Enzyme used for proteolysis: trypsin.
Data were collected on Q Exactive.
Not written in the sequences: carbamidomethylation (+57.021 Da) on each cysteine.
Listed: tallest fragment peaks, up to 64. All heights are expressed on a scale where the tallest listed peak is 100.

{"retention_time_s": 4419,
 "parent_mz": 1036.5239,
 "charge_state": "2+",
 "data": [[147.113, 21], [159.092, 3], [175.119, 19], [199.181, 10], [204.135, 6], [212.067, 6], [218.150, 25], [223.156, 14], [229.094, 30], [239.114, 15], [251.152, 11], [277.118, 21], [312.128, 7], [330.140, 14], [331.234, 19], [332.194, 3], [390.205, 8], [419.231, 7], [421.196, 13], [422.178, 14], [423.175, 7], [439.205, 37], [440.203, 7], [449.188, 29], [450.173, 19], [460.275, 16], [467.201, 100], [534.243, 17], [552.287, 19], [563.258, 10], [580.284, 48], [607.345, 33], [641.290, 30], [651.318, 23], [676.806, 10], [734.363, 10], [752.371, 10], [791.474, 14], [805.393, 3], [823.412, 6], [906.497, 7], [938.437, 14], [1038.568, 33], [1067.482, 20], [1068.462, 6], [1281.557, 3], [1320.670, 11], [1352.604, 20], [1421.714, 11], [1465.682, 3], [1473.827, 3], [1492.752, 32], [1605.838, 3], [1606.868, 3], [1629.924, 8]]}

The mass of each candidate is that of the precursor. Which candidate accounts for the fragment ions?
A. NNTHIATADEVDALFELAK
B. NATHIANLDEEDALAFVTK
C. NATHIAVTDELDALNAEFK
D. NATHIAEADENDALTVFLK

The answer is A, NNTHIATADEVDALFELAK. Matches (b and y ions) = 26 for A, 1 for B, 1 for C and 3 for D.

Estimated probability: 0.90
Peak identities:
y1: 147.113
b2-NH3: 212.067
y2: 218.150
int HI-CO: 223.156
b2: 229.094
int TH: 239.114
int HI: 251.152
int FE: 277.118
b3-H2O: 312.128
b3: 330.140
y3: 331.234
int LFE: 390.205
a4: 439.205
b4-H2O: 449.188
b4-NH3: 450.173
y4: 460.275
b4: 467.201
b10²⁺: 534.243
a5: 552.287
b5-NH3: 563.258
b5: 580.284
y5: 607.345
b12²⁺: 641.290
b6: 651.318
b13²⁺: 676.806
b7-H2O: 734.363
b7: 752.371
y7: 791.474
b8-H2O: 805.393
b8: 823.412
y8: 906.497
b9: 938.437
b10: 1067.482
b12: 1281.557
y12: 1320.670
b13: 1352.604
y13: 1421.714
b14: 1465.682
y14: 1492.752
y15: 1605.838